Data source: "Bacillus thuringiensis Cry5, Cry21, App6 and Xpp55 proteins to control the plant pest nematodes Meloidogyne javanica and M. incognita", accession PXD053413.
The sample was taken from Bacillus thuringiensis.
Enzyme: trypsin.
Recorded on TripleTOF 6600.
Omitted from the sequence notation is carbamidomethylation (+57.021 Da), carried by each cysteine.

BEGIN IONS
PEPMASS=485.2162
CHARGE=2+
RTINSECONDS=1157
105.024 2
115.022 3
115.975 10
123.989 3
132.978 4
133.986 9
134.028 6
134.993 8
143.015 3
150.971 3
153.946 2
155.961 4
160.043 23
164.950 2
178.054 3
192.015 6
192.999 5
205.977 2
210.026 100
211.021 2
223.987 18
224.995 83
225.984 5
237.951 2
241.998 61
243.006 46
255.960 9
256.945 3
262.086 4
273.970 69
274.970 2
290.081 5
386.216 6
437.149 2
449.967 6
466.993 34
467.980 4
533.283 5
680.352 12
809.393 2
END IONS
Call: CEFFPNR
Confidence in the match: highly likely, 90%
PTMs: only the fixed ones; Theoretical neutral mass: 968.4174 Da; Precursor mass error: +0.4 ppm; Explained intensity: 6%; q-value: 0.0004; Measured neutral mass: 968.418 Da
Annotation: 262.086 a(2), 290.081 b(2), 386.216 y(3), 437.149 b(3), 533.283 y(4), 680.352 y(5), 809.393 y(6)